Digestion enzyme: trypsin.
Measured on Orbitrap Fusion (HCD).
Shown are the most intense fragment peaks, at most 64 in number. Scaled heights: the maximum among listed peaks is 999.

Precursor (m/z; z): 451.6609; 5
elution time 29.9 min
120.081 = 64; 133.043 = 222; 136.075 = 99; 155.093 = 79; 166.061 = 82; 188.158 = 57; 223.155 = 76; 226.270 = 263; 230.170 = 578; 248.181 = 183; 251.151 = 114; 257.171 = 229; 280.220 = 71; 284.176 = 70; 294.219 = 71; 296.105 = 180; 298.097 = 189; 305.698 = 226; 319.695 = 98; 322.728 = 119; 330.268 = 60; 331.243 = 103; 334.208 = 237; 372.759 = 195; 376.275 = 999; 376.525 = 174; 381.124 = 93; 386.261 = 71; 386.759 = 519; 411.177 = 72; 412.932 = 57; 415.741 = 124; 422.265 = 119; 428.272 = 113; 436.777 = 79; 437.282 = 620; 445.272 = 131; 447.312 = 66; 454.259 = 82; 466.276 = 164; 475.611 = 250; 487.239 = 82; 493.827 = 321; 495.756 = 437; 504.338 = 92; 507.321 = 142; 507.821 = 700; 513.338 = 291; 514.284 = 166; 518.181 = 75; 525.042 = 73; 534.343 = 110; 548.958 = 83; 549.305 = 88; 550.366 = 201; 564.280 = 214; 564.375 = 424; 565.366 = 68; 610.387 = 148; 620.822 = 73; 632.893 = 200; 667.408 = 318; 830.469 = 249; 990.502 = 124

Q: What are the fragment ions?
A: 376.275 (y1 +K(+229.16)); 513.338 (y2 +H); 257.171 (y2²⁺); 610.387 (y3 +P); 305.698 (y3²⁺); 667.408 (y4 +G); 334.208 (y4²⁺); 830.469 (y5 +Y); 415.741 (y5²⁺); 990.502 (y6 +C(+57.02)); 495.756 (y6²⁺); 564.280 (y7²⁺ +H); 376.525 (y7³⁺); 620.822 (y8²⁺ +L); 294.219 (b1²⁺ +(+229.16)-K(+229.16)); 322.728 (b2²⁺ +G); 386.759 (b3²⁺ +Q); 507.821 (b5²⁺ +EI); 632.893 (b7²⁺ +LH); 422.265 (b7³⁺); 475.611 (b8³⁺ +C(+57.02)); 487.239 (y6-NH3²⁺); 223.155 (internal LH-CO); 251.151 (internal LH); 298.097 (internal HC(+57.02)); 381.124 (internal C(+57.02)YG); 518.181 (internal HC(+57.02)YG); 133.043 (imm. C(cam)); 136.075 (imm. Y); 230.170 (tag ion)

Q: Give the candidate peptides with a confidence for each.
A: (+229.16)-K(+229.16)GQEILHC(+57.02)YGPHK(+229.16) (prob. 99%)

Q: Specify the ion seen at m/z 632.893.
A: The peak at m/z 632.893 belongs to b7²⁺, i.e. the first 7 residues (KGQEILH), charge 2+.

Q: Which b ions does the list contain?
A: b1, b2, b3, b5, b7 and b8.

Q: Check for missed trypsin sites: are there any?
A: The number of missed sites is 1: after K1.